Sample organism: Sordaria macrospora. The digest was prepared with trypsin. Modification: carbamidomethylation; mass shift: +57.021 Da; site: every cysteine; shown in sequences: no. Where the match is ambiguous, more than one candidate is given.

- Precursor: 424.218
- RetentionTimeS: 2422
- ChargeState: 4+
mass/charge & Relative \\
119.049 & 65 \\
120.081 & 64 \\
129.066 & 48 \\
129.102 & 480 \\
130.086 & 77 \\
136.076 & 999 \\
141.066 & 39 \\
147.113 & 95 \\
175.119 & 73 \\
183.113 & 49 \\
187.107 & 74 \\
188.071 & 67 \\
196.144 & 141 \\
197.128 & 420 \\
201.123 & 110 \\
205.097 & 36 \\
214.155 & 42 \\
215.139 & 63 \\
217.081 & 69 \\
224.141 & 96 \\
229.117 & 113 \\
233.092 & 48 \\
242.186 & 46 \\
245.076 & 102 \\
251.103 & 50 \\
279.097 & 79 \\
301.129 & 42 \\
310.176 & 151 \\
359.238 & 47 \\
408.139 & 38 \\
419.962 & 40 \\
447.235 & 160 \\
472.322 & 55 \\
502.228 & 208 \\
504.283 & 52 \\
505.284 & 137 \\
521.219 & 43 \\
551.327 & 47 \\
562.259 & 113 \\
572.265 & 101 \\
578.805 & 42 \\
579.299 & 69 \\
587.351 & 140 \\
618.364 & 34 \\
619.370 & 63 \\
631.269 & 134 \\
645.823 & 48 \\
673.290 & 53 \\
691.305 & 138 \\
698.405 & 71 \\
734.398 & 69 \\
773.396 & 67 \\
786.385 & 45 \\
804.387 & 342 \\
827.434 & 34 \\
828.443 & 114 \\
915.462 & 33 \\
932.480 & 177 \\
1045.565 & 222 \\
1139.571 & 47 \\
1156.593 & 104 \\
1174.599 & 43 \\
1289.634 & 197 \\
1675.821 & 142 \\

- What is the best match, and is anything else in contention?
  QLYDELKLEDHYK
Match confidence: 99%

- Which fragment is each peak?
  y1-H2O at 129.10, y1-NH3 at 130.09, immonium Y at 136.08, y1 at 147.11, a2 at 214.16, int. DE-CO at 217.08, b2-H2O at 224.14, int. LK at 242.19, int. DE at 245.08, int. YD-CO at 251.10, int. YD at 279.10, int. HY at 301.13, y2 at 310.18, int. YDE at 408.14, precursor-NH3⁴⁺ at 419.96, y3 at 447.24, b4-H2O at 502.23, int. LYDE at 521.22, y4 at 562.26, y9-H2O²⁺ at 578.81, y9-NH3²⁺ at 579.30, b5-H2O at 631.27, y5-H2O at 673.29, y5 at 691.31, y6 at 804.39, y7-NH3 at 915.46, y7 at 932.48, y8 at 1045.57, y9-H2O at 1156.59, y9 at 1174.60, y10 at 1289.63
Probable second peptide in the scan: KADADAIDLIAR/3 at m/z 424.57, with y1 at 175.12, y3 at 359.24, y4 at 472.32, b6 at 572.27, y5 at 587.35